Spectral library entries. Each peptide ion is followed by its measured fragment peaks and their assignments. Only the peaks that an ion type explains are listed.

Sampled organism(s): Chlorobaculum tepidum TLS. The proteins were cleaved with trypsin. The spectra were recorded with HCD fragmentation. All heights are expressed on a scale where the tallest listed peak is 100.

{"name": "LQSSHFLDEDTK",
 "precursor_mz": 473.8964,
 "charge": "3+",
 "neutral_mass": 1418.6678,
 "peakList": {"225.1237": [4, "b2-NH3"], "230.1497": [6, "y2-H2O"], "242.1497": [5, "b2"], "248.1604": [44, "y2"], "312.1304": [7, "SSH internal"], "461.1514": [13, "DEDT internal"], "492.2311": [6, "y4"], "502.7381": [8, "y8++"], "589.7679": [5, "y10++"], "607.2571": [8, "y5"], "644.7960": [4, "y11-H2O++"], "645.2869": [8, "y11-NH3++"], "720.3401": [100, "y6"], "867.4069": [12, "y7"]}}
How sure: near certain, 99%

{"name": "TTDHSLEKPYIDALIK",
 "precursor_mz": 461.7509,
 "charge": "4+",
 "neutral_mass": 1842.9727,
 "peakList": {"203.1026": [19, "b2"], "260.1967": [84, "y2"], "373.2814": [24, "y3"], "444.3176": [41, "y4"], "466.7763": [47, "y8++"], "509.6237": [19, "y13+++"], "509.9587": [23, "y13+++ M+1"], "559.3448": [69, "y5"], "581.6481": [18, "y15+++"], "672.4278": [43, "y6"], "695.4011": [28, "y12++"], "835.4910": [52, "y7"], "932.5429": [100, "y8"]}}
How sure: near certain, 99%

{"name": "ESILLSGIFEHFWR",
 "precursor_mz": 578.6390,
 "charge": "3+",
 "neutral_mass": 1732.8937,
 "peakList": {"183.1122": [3, "SI-H2O internal"], "189.0863": [11, "a2"], "199.0708": [21, "b2-H2O"], "199.1799": [36, "IL-CO internal"], "201.1227": [12, "SI internal"], "217.0813": [15, "b2"], "227.1749": [19, "IL internal"], "240.1335": [14, "LSG-H2O internal"], "249.1231": [4, "FE-CO internal"], "258.1441": [24, "LSG internal"], "277.1180": [4, "FE internal"], "285.1343": [3, "HF internal"], "296.1967": [3, "SIL-H2O internal"], "312.1548": [22, "b3-H2O"], "314.2072": [4, "SIL internal"], "318.1813": [3, "GIF internal"], "323.1661": [14, "y4++"], "330.1656": [12, "b3"], "361.1978": [15, "y2"], "371.2291": [5, "LLSG internal"], "387.6866": [3, "y5++"], "414.1762": [9, "FEH internal"], "425.2386": [14, "b4-H2O"], "443.2480": [3, "b4"], "461.2213": [26, "y6++"], "508.2664": [24, "y3"], "517.7632": [14, "y7++"], "546.2742": [17, "y8++"], "561.2436": [3, "FEHF internal"], "580.7844": [6, "y9-H2O++"], "589.7901": [61, "y9++"], "628.2983": [2, "y4-NH3"], "637.3273": [4, "y10-H2O++"], "637.8273": [4, "y10-H2O++ M+1"], "645.3250": [54, "y4"], "702.8732": [5, "y11++"], "756.3528": [3, "y5-H2O"], "774.3670": [41, "y5"], "904.4076": [5, "y6-NH3"], "921.4357": [100, "y6"], "1034.5181": [7, "y7"], "1091.5409": [24, "y8"], "1178.5734": [42, "y9"], "1291.6604": [7, "y10"]}}
How sure: near certain, 99%

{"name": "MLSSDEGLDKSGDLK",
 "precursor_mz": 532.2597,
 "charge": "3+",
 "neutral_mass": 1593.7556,
 "peakList": {"187.0712": [3, "EG internal"], "201.1233": [37, "LS internal"], "203.0663": [5, "SD internal"], "217.0819": [3, "DE-CO internal"], "217.1369": [100, "a2"], "229.1184": [7, "LD internal"], "242.1864": [5, "y2-H2O"], "245.0769": [7, "DE internal"], "245.1320": [15, "b2"], "260.1971": [50, "y2"], "272.0879": [12, "SSD-H2O internal"], "290.0984": [8, "SSD internal"], "302.0986": [4, "DEG internal"], "388.1823": [4, "DKSG internal"], "419.1412": [3, "SSDE internal"], "432.2469": [4, "y4"], "466.7565": [5, "y9++"], "519.2794": [11, "y5"], "522.2737": [4, "y10-H2O++"], "588.7928": [6, "y11++"], "623.3038": [4, "y12-H2O++"], "632.3097": [10, "y12++"], "647.3738": [9, "y6"], "675.8250": [30, "y13++"], "732.3641": [6, "y14++"], "762.4018": [17, "y7"], "875.4810": [7, "y8"], "932.5083": [22, "y9"], "1043.5342": [3, "y10-H2O"], "1061.5515": [6, "y10"], "1176.5851": [8, "y11"]}}
How sure: near certain, 99%

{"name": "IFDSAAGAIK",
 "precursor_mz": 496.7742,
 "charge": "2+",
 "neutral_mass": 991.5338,
 "peakList": {"200.1028": [5, "AAG internal"], "203.0665": [2, "DS internal"], "230.1134": [4, "SAA internal"], "233.1647": [82, "a2"], "235.1077": [4, "FD-CO internal"], "242.1859": [3, "y2-H2O"], "256.0927": [4, "DSA-H2O internal"], "260.1967": [18, "y2"], "261.1597": [14, "b2"], "263.1024": [6, "FD internal"], "271.1400": [3, "AAGA internal"], "274.1030": [5, "DSA internal"], "287.1352": [3, "SAAG internal"], "331.2338": [8, "y3"], "345.1404": [2, "DSAA internal"], "350.1339": [3, "FDS internal"], "358.1727": [9, "b3-H2O"], "376.1865": [3, "b3"], "388.2554": [22, "y4"], "421.1723": [2, "FDSA internal"], "445.2040": [4, "b4-H2O"], "459.2923": [18, "y5"], "530.3293": [10, "y6"], "617.3615": [34, "y7"], "714.3780": [6, "y8-H2O"], "732.3878": [100, "y8"], "861.4437": [4, "y9-H2O"], "879.4555": [65, "y9"]}}
How sure: near certain, 99%